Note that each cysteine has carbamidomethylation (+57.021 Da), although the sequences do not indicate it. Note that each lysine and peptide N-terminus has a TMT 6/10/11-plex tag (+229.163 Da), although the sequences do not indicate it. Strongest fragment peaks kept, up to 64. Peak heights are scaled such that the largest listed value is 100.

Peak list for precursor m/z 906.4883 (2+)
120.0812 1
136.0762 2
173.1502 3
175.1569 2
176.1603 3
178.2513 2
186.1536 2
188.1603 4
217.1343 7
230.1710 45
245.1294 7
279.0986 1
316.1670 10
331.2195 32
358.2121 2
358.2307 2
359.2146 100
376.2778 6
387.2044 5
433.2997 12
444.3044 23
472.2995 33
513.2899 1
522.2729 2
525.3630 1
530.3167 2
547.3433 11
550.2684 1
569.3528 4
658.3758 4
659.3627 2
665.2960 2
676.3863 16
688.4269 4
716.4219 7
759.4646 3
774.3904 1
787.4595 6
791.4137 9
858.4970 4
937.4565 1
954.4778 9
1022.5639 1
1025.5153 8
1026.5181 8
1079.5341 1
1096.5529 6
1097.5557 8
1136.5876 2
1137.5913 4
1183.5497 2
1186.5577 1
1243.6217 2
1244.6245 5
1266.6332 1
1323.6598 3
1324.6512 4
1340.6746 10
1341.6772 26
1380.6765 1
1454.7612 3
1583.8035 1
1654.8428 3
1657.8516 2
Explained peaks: 376.2778 -> y(1) +K, 433.2997 -> y(2) +G, 547.3433 -> y(3) +N, 676.3863 -> y(4) +Q[Deamidated], 791.4137 -> y(5) +D, 954.4778 -> y(6) +Y, 1025.5153 -> y(7) +A, 1096.5529 -> y(8) +A, 1243.6217 -> y(9) +F, 1340.6746 -> y(10) +P, 359.2146 -> b(1) +E, 472.2995 -> b(2) +I, 569.3528 -> b(3) +P, 716.4219 -> b(4) +F, 787.4595 -> b(5) +A, 858.4970 -> b(6) +A, 1136.5876 -> b(8) +YD, 530.3167 -> y(3)-NH3, 658.3758 -> y(4)-H2O, 659.3627 -> y(4)-NH3, 774.3904 -> y(5)-NH3, 937.4565 -> y(6)-NH3, 1079.5341 -> y(8)-NH3, 1323.6598 -> y(10)-NH3, 331.2195 -> a(1), 444.3044 -> a(2), 688.4269 -> a(4), 759.4646 -> a(5), 217.1343 -> PF-CO internal, 245.1294 -> PF internal, 279.0986 -> YD internal, 316.1670 -> PFA internal, 358.2121 -> IPF internal, 387.2044 -> PFAA internal, 550.2684 -> PFAAY internal, 665.2960 -> PFAAYD internal, 120.0812 -> imm. F, 136.0762 -> imm. Y, 230.1710 -> intact tag, 1026.5181 -> y(7) M+1, 1097.5557 -> y(8) M+1
ID: EIPFAAYDQ[Deamidated]NGK (0.98)
Modified residues: deamidation on Q9 | Molecular formula: C77[13C]8H128N16[15N]2O25 | Monoisotopic mass: 1810.9507 Da | Bonds covered: 11 of 11 | Measured neutral mass: 1810.962 Da | Order not fixed by the main ion series: none

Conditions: Sample from Desulfitobacterium hafniense DCB-2. The sample: strain: DCB-2; material: cells; extract: OFF-Gel peptide fraction; fraction: 01. Digestion: trypsin. How were the spectra acquired? On Orbitrap Fusion Lumos, using HCD.